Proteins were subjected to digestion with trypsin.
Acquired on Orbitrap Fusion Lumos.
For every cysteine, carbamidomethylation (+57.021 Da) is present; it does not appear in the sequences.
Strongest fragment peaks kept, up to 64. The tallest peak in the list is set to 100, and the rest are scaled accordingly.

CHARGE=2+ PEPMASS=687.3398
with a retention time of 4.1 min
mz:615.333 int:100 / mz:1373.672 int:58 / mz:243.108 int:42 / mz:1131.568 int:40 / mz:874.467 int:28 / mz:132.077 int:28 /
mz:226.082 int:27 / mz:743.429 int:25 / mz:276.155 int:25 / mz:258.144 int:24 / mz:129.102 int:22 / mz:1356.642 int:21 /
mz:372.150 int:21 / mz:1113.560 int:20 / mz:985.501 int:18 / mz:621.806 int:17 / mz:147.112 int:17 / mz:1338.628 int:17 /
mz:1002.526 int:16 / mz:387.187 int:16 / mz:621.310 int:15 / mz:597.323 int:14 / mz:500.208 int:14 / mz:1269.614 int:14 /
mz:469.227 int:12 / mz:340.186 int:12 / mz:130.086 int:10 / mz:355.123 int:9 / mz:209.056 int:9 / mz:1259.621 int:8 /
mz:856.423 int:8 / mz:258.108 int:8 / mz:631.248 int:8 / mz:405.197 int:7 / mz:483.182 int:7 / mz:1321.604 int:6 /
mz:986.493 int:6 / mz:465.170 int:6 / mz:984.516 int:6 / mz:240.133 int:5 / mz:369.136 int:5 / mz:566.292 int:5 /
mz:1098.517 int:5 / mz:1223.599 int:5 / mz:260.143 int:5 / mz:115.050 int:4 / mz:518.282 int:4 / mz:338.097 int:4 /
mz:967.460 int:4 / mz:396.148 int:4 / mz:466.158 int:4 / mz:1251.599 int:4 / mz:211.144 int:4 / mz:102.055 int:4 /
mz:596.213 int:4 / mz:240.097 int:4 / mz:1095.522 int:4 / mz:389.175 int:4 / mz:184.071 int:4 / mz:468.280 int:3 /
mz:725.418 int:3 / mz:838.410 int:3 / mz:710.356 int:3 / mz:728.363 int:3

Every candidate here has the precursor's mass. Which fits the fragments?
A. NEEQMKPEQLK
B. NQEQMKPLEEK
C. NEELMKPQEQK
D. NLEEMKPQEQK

Pick B, NQEQMKPLEEK. Counting the matched b and y ions gives 2 for A, 16 for B, 2 for C and 2 for D.

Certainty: secure
Assigned peaks: [(147.11, "y1"), (276.16, "y2"), (405.20, "y3"), (518.28, "y4"), (615.33, "y5"), (743.43, "y6"), (874.47, "y7"), (1002.53, "y8"), (1131.57, "y9"), (566.29, "y9++"), (1259.62, "y10"), (243.11, "b2"), (372.15, "b3"), (500.21, "b4"), (631.25, "b5"), (1098.52, "b9"), (129.10, "y1-H2O"), (130.09, "y1-NH3"), (258.14, "y2-H2O"), (387.19, "y3-H2O"), (597.32, "y5-H2O"), (725.42, "y6-H2O"), (984.52, "y8-H2O"), (985.50, "y8-NH3"), (1113.56, "y9-H2O"), (621.31, "y10-H2O++"), (621.81, "y10-NH3++"), (226.08, "b2-NH3"), (355.12, "b3-NH3"), (483.18, "b4-NH3"), (1373.67, "precursor"), (211.14, "internal-PL"), (240.10, "internal-QE-H2O"), (258.11, "internal-QE"), (260.14, "internal-MK"), (340.19, "internal-PLE"), (468.28, "internal-KPLE"), (469.23, "internal-PLEE"), (102.06, "E immonium")]